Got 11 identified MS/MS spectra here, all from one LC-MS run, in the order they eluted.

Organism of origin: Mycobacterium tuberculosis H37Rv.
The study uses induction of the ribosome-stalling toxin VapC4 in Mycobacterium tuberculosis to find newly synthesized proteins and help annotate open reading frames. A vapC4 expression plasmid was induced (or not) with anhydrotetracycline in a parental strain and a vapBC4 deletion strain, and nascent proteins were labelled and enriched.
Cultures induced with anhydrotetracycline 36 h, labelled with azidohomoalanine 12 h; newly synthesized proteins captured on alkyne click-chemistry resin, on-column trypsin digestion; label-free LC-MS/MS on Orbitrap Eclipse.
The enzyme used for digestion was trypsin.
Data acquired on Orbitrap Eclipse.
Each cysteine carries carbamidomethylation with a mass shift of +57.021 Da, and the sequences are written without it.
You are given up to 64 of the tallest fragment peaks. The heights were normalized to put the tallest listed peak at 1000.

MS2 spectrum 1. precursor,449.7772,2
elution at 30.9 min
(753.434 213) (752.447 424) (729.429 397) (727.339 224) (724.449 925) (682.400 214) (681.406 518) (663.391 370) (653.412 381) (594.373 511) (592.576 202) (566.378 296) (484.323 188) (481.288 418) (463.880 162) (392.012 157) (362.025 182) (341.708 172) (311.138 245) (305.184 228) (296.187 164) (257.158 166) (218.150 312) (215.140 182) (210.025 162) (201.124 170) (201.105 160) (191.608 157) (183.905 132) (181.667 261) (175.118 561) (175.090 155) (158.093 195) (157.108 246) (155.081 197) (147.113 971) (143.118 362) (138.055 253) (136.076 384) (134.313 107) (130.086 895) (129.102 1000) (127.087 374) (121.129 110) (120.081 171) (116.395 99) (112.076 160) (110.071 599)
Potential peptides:
* RPAVGLSAK (very high, 99%)
Molecular formula: C39H71N13O11 | Mass error: +0.3 ppm | Cleavages seen: 4 of 8 | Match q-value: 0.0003 | Precursor neutral mass: 897.540 Da
Matched peaks:
129.10 → y1-H2O
130.09 → y1-NH3
147.11 → y1
201.12 → y2-NH3
218.15 → y2
305.18 → y3
481.29 → b5
566.38 → a6
594.37 → b6
653.41 → a7
663.39 → b7-H2O
681.41 → b7
724.45 → a8
752.45 → b8

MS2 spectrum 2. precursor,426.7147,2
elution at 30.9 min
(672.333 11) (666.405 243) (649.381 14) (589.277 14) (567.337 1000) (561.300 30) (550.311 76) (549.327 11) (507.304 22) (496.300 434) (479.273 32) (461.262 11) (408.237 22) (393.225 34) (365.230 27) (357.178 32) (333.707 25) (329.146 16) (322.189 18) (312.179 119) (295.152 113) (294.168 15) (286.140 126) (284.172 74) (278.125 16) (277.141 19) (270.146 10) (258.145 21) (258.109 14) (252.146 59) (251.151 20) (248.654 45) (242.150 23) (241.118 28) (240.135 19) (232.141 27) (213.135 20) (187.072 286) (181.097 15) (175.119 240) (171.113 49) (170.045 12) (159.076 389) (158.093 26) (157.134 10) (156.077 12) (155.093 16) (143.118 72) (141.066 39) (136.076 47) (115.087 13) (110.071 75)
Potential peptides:
* YQTLDGR (high, 90%)
Molecular formula: C36H57N11O13 | Mass error: +1.3 ppm | Cleavages seen: 3 of 6 | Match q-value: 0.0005 | Precursor neutral mass: 851.415 Da
Matched peaks:
136.08 → imm. Y
158.09 → y1-NH3
175.12 → y1
232.14 → y2
561.30 → y5
672.33 → y6-NH3
Probably mixed in: DAVAAIHR/2 at m/z 426.74, with b2 187.07, b3 286.14, y2 312.18, b4 357.18, y4 496.30, y5 567.34, y6 666.41

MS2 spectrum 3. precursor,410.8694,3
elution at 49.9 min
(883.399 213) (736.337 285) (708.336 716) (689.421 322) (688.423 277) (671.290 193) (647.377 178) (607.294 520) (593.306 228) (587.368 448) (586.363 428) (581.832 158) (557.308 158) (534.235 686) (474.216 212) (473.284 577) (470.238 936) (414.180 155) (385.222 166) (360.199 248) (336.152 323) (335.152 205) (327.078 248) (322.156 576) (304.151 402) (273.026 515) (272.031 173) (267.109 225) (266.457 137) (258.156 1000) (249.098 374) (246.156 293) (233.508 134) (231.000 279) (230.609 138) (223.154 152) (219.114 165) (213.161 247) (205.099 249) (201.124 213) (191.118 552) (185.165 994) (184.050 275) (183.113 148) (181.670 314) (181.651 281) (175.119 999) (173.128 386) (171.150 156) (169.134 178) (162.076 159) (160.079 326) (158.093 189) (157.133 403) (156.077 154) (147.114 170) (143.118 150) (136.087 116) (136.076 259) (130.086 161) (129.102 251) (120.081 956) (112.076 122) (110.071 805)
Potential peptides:
* VLAFEHPDM[Oxidation]R (very high, 98%)
Molecular formula: C54H83N15O16S | Mass error: +0.1 ppm | Cleavages seen: 5 of 9 | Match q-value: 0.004 | Precursor neutral mass: 1229.586 Da
Matched peaks:
110.07 → imm. H
120.08 → imm. F
158.09 → y1-NH3
175.12 → y1
185.17 → a2
213.16 → b2
258.16 → y2-CH4SO
304.15 → y5-CH4SO²⁺
322.16 → y2
336.15 → y5²⁺
414.18 → FEH internal
470.24 → y4-CH4SO
534.24 → y4
607.29 → y5-CH4SO
671.29 → y5
736.34 → y6-CH4SO

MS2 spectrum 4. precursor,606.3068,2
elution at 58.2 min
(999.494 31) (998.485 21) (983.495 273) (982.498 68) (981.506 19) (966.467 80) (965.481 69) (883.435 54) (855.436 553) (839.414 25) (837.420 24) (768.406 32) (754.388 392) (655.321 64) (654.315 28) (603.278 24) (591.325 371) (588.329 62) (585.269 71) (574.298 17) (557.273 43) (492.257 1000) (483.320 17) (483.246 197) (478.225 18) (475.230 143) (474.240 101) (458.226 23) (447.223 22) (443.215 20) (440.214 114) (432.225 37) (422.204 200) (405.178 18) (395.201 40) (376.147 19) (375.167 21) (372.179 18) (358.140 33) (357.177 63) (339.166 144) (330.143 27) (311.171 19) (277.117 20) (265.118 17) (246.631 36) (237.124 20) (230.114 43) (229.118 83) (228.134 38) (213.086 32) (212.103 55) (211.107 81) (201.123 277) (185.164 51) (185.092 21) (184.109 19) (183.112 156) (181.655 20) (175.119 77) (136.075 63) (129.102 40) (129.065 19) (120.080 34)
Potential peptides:
* EVQTYVPGYR (very high, 99%)
Molecular formula: C55H82N14O17 | Mass error: +0.7 ppm | Cleavages seen: 7 of 9 | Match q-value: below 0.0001 | Precursor neutral mass: 1210.599 Da
Matched peaks:
136.08 → imm. Y
175.12 → y1
201.12 → a2
211.11 → b2-H2O
212.10 → QT-H2O internal
228.13 → VQ internal
229.12 → b2
230.11 → QT internal
237.12 → TY-CO internal
265.12 → TY internal
339.17 → b3-H2O
357.18 → b3
395.20 → y3
440.21 → b4-H2O
458.23 → b4
475.23 → y4-NH3
483.25 → y8-H2O²⁺
492.26 → y4
574.30 → y5-NH3
591.33 → y5
603.28 → b5-H2O
754.39 → y6
837.42 → y7-H2O
855.44 → y7
965.48 → y8-H2O
966.47 → y8-NH3
983.50 → y8

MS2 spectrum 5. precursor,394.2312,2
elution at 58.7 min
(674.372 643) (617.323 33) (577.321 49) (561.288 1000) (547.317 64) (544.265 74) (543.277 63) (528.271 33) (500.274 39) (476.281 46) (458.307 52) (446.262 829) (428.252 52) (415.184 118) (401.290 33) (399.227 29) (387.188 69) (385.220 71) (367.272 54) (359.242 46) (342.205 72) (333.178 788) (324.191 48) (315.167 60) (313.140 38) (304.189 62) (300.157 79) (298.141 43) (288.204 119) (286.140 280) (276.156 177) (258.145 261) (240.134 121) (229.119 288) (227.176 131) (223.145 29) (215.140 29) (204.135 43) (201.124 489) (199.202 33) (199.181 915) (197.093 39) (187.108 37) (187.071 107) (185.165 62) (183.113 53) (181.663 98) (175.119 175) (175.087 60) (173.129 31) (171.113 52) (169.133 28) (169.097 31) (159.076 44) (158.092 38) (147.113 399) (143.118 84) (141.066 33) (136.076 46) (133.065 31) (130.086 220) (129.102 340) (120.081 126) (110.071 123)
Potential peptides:
* LLDLGEK (very high, 99%)
Molecular formula: C35H62N8O12 | Mass error: -1.1 ppm | Cleavages seen: 6 of 6 | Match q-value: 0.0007 | Precursor neutral mass: 786.448 Da
Matched peaks:
129.10 → y1-H2O
130.09 → y1-NH3
143.12 → LG-CO internal
147.11 → y1
159.08 → GE-CO internal
171.11 → LG internal
187.07 → GE internal
199.18 → a2
201.12 → LD-CO internal
227.18 → b2
229.12 → LD internal
258.15 → y2-H2O
276.16 → y2
286.14 → DLG internal
300.16 → LGE internal
315.17 → y3-H2O
324.19 → b3-H2O
333.18 → y3
342.21 → b3
399.23 → LDLG internal
415.18 → DLGE internal
428.25 → y4-H2O
446.26 → y4
543.28 → y5-H2O
544.27 → y5-NH3
561.29 → y5
674.37 → y6

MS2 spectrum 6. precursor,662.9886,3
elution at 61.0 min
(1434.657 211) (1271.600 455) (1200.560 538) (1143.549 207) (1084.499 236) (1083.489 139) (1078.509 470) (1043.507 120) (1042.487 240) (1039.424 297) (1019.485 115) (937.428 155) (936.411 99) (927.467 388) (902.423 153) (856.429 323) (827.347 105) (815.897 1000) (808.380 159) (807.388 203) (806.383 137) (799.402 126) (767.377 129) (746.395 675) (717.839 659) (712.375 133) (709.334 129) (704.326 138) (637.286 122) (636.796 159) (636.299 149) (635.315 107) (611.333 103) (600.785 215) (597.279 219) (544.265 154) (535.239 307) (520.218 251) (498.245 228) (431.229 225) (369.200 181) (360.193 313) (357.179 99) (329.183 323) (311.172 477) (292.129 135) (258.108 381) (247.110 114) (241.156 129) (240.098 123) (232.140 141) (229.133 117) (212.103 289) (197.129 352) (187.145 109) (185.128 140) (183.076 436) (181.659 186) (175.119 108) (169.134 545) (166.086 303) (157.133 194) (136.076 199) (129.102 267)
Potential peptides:
* EAGVPVYAGTDAGSTIEHGR (very high, 99%)
Molecular formula: C84H131N25O31 | Mass error: -0.2 ppm | Cleavages seen: 17 of 19 | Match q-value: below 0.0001 | Precursor neutral mass: 1985.944 Da
Matched peaks:
136.08 → imm. Y
169.13 → VP-CO internal
175.12 → y1
183.08 → b2-H2O
197.13 → VP internal
232.14 → y2
240.10 → b3-H2O
258.11 → b3
292.13 → YAG internal
329.18 → a4
357.18 → b4
360.19 → PVY internal
369.20 → y3
431.23 → PVYA internal
498.25 → y4
600.79 → y12²⁺
611.33 → y5
636.30 → y13²⁺
636.80 → y13²⁺ 13C
709.33 → y14-NH3²⁺
712.38 → y6
717.84 → y14²⁺
767.38 → y15²⁺
799.40 → y7
807.39 → y16-NH3²⁺
815.90 → y16²⁺
856.43 → y8
927.47 → y9
1042.49 → y10
1143.55 → y11
1200.56 → y12
1271.60 → y13
1434.66 → y14

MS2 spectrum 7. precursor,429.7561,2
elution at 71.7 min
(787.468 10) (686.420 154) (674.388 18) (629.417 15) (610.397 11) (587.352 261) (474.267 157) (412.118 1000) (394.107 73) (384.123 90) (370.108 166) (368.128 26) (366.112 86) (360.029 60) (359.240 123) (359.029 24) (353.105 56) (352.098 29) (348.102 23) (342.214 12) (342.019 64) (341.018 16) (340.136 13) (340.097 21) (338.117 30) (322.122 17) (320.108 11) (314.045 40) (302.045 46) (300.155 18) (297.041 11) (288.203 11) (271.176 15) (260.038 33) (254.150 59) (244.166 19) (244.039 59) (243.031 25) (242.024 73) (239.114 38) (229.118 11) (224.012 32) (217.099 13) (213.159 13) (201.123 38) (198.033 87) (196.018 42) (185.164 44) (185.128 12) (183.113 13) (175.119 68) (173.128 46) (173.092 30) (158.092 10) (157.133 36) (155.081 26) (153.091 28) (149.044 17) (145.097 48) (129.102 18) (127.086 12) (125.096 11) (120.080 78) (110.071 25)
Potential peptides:
* ATVLDALR (very high, 99%)
Molecular formula: C37H67N11O12 | Mass error: +0.7 ppm | Cleavages seen: 7 of 7 | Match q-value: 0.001 | Precursor neutral mass: 857.498 Da
Matched peaks:
145.10 → a2
155.08 → b2-H2O
158.09 → y1-NH3
173.09 → b2
175.12 → y1
244.17 → a3
254.15 → b3-H2O
271.18 → y2-NH3
288.20 → y2
300.16 → LDA internal
342.21 → y3-NH3
359.24 → y3
474.27 → y4
587.35 → y5
686.42 → y6
787.47 → y7

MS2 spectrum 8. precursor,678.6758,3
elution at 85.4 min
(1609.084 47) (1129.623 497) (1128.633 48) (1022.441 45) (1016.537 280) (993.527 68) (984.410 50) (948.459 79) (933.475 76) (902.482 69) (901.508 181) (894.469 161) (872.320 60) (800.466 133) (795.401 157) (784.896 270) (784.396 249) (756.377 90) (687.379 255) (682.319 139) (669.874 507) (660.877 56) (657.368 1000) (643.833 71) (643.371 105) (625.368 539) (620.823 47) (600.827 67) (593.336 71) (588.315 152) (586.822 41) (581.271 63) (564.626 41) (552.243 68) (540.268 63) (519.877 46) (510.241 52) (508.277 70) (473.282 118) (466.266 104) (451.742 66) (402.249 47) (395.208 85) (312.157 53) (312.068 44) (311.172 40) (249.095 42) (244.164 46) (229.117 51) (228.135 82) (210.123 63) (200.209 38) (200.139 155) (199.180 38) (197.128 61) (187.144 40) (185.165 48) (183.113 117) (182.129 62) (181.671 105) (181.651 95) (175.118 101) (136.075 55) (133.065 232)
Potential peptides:
* EAVELGQDQAVVITADGYR (high, 90%)
Molecular formula: C87H140N24O32 | Mass error: -0.5 ppm | Cleavages seen: 8 of 18 | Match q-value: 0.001 | Precursor neutral mass: 2033.006 Da
Matched peaks:
136.08 → imm. Y
175.12 → y1
395.21 → y3
510.24 → y4
581.27 → y5
588.32 → y11-NH3²⁺
682.32 → y6
795.40 → y7
894.47 → y8
993.53 → y9
Probably mixed in: QVLDTLVDAGVAR/2 at m/z 678.88, with b2 228.14, y4 402.25, y5 473.28, y7 687.38, y8 800.47, y9 901.51, y10 1016.54, y11 1129.62

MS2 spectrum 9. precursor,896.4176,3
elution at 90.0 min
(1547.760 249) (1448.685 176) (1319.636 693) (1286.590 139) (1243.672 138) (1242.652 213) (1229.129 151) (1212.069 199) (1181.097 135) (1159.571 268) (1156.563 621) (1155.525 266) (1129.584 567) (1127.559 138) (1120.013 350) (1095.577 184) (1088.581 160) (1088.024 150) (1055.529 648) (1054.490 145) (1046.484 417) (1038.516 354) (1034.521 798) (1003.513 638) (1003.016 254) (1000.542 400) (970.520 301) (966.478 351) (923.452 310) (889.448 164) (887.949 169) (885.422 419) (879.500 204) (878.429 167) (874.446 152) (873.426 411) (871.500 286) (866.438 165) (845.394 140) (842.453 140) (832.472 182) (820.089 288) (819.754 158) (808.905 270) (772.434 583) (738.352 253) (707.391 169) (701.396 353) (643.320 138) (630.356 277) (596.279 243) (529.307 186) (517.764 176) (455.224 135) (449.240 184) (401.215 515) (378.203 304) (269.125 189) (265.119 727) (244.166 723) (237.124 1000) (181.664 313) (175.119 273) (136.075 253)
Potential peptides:
* TYLAM[Oxidation]CSVEGGMEIEEVAATKPER (very high, 99%)
Molecular formula: C112H183N29O41S3 | Mass error: +0.8 ppm | Cleavages seen: 16 of 23 | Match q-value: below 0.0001 | Precursor neutral mass: 2686.231 Da
Matched peaks:
136.08 → imm. Y
175.12 → y1
237.12 → a2
265.12 → b2
378.20 → b3
401.22 → y3
449.24 → b4
529.31 → y4
596.28 → b5
630.36 → y5
701.40 → y6
772.43 → y7
808.91 → y15²⁺
871.50 → y8
873.43 → y16²⁺
966.48 → y18²⁺
1000.54 → y9
1046.48 → y19²⁺
1120.01 → y20²⁺
1129.58 → y10
1155.53 → y21²⁺
1212.07 → y22²⁺

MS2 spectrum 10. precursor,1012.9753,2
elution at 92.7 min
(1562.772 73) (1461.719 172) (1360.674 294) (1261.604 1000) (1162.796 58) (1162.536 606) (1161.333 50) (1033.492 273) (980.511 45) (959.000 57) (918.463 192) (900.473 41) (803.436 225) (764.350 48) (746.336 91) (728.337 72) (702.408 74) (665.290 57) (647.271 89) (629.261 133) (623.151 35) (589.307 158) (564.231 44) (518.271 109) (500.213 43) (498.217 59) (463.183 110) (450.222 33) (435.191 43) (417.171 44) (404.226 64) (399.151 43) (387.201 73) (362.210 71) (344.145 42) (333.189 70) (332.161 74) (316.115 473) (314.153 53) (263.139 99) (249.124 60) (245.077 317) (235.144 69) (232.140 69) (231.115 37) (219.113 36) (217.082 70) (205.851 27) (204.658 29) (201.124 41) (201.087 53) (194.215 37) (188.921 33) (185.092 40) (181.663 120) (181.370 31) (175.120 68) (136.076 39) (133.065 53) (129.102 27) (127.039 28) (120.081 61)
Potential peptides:
* DEAFTTVVEDDTLANATGR (very high, 99%)
Molecular formula: C84H133N23O35 | Mass error: +1.3 ppm | Cleavages seen: 16 of 18 | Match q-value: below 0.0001 | Precursor neutral mass: 2023.936 Da
Matched peaks:
120.08 → imm. F
175.12 → y1
201.09 → EA internal
201.12 → TV internal
217.08 → a2
219.11 → AF internal
231.12 → FT-H2O internal
232.14 → y2
245.08 → b2
249.12 → FT internal
316.12 → b3
333.19 → y3
344.15 → VED internal
387.20 → y4-NH3
404.23 → y4
435.19 → a4
463.18 → b4
518.27 → y5
564.23 → b5
589.31 → y6
647.27 → b6-H2O
746.34 → b7-H2O
764.35 → b7
803.44 → y8
918.46 → y9
1033.49 → y10
1162.54 → y11
1261.60 → y12
1360.67 → y13
1461.72 → y14
1562.77 → y15

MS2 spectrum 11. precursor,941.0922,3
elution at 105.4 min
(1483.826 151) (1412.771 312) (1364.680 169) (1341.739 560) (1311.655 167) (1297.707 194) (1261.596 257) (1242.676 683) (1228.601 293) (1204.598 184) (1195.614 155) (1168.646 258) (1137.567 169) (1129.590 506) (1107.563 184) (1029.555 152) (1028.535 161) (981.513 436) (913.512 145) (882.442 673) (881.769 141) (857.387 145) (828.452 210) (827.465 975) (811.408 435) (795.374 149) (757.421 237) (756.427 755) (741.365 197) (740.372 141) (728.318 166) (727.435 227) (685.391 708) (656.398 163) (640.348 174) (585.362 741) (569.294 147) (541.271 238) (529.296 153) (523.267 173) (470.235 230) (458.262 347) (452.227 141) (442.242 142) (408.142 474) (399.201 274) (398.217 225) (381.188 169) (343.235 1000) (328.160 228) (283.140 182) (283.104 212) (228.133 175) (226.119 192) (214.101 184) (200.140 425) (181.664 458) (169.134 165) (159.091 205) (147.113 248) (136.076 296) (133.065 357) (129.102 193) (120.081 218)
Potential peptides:
* QGDPGSSVFFSSWEDDVVAANLDHNK (high, 90%)
Molecular formula: C123H177N33O44 | Mass error: -2.8 ppm | Cleavages seen: 8 of 25 | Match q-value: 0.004 | Precursor neutral mass: 2820.255 Da
Matched peaks:
120.08 → imm. F
129.10 → y1-H2O
147.11 → y1
159.09 → imm. W
283.10 → b3-H2O
381.19 → y3-NH3
398.22 → y3
728.32 → b8
740.37 → y6
811.41 → y7
857.39 → b9-H2O
882.44 → y8
981.51 → y9
1195.61 → y11